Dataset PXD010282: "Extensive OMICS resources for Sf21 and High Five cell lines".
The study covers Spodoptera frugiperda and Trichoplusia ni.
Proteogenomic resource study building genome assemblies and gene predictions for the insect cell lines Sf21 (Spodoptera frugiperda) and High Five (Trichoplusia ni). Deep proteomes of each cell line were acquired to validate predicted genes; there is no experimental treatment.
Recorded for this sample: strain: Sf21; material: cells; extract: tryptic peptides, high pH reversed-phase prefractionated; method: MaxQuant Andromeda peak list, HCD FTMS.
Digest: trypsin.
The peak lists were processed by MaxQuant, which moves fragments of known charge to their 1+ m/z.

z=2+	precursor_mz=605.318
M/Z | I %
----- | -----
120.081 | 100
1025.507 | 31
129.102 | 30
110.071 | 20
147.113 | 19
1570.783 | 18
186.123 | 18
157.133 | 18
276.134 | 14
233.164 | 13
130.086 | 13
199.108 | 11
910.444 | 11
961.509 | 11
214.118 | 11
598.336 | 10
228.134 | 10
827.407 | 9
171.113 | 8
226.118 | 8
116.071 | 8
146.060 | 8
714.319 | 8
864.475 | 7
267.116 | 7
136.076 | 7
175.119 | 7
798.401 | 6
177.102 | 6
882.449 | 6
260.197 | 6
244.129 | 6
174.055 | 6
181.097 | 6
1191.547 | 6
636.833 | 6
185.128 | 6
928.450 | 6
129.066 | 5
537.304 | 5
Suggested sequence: ALPTINLSM(ox)HP
Probability correct: 99%
Modified residues: oxidation on M9
Chemical formula: C53H88N14O16S
Monoisotopic mass: 1208.6223 Da
Explained intensity: 25%
Cleavages seen: 5 of 10
Measured neutral mass: 1208.621 Da
Residues the ladder does not order: A1-L2, N6-H10
Peak annotations: 1025.507 = y9; 110.071 = imm(H); 157.133 = a2; 910.444 = y8-H2O; 961.509 = y9-CH4SO; 827.407 = y7; 116.071 = y1; 714.319 = y6; 185.128 = b2; 928.450 = y8